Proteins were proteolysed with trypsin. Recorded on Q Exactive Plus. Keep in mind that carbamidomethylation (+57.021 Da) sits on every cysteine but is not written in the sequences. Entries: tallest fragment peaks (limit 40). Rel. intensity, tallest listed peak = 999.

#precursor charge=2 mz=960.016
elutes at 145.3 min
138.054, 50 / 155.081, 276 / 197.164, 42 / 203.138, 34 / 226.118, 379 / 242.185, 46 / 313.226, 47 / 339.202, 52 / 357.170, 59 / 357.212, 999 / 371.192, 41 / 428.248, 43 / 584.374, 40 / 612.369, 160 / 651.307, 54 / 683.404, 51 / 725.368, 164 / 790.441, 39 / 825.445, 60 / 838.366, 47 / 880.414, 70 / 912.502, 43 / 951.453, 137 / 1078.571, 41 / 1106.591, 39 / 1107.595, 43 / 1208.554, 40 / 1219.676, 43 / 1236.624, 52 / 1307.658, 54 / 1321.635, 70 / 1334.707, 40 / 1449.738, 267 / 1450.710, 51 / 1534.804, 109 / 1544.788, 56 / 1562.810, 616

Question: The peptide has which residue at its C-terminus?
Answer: Leucine or isoleucine (L/I).

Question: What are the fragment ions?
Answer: [(203.14, "y2 +AL"), (357.21, "y4 +PG"), (1236.62, "y13"), (1307.66, "y14 +A"), (242.19, "b2 +KI"), (313.23, "b3 +A"), (428.25, "b4 +D"), (612.37, "b6 +AL"), (683.40, "b7 +A"), (912.50, "b10 +SAA"), (1106.59, "b12 +GH"), (1219.68, "b13 +L"), (1334.71, "b14 +D"), (1449.74, "b15 +D"), (725.37, "b15(2+)"), (1562.81, "b16 +L"), (339.20, "y4-H2O"), (1544.79, "b16-H2O"), (584.37, "a6"), (155.08, "int. PG"), (226.12, "int. PGA"), (371.19, "int. IADA"), (1107.60, "b12 isotope")]

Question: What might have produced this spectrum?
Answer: KIADALASAAGHLDDLPGAL
Estimated confidence: secure
Not ruled out: none in contention

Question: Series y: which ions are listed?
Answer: y2, y4, y13 and y14.

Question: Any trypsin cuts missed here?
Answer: The missed-cleavage count is 1, with no cut after K1.

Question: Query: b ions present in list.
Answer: b2, b3, b4, b6, b7, b10, b12, b13, b14, b15 and b16.